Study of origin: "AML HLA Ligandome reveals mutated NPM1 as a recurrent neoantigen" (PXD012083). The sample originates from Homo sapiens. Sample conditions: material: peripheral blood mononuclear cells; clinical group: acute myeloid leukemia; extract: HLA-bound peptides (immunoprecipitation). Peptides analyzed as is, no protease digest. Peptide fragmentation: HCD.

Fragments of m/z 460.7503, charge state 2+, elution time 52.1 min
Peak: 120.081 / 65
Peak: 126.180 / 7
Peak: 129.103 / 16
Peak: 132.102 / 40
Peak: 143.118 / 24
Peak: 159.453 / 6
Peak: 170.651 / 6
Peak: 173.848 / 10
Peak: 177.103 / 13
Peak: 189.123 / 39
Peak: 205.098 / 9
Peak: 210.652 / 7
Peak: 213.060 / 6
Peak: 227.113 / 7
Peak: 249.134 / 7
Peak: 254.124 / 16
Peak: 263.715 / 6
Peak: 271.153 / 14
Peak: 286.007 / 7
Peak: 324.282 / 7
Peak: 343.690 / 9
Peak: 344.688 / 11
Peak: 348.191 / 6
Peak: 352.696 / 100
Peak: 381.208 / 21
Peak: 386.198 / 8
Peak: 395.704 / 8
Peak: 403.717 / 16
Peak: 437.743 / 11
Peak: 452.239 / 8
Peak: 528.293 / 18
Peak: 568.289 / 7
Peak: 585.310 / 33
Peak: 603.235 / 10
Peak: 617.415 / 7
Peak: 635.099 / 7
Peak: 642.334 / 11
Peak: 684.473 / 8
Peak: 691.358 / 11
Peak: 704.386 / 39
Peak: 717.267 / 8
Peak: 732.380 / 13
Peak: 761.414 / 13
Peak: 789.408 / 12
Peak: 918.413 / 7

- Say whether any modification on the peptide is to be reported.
  Negative.

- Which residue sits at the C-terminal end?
  Leucine or isoleucine, L/I.

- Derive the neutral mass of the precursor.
  919.486 Da, the result of (m/z minus 1.00728) times 2.

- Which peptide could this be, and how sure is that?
  NRKEGFGL
ID confidence: 98%
Alternatives: -

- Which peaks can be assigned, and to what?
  [(132.102, "y1"), (189.123, "y2"), (271.153, "b2"), (528.293, "b4"), (585.310, "b5"), (732.380, "b6"), (789.408, "b7"), (254.124, "b2-NH3"), (568.289, "b5-NH3"), (386.198, "b7-H2O++"), (704.386, "a6"), (452.239, "p-NH3++"), (120.081, "imm(F)")]

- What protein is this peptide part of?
  Nucleoporin NUP42 (NUP42, O15504), residues 90 to 97.

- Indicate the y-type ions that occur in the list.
  y1 and y2.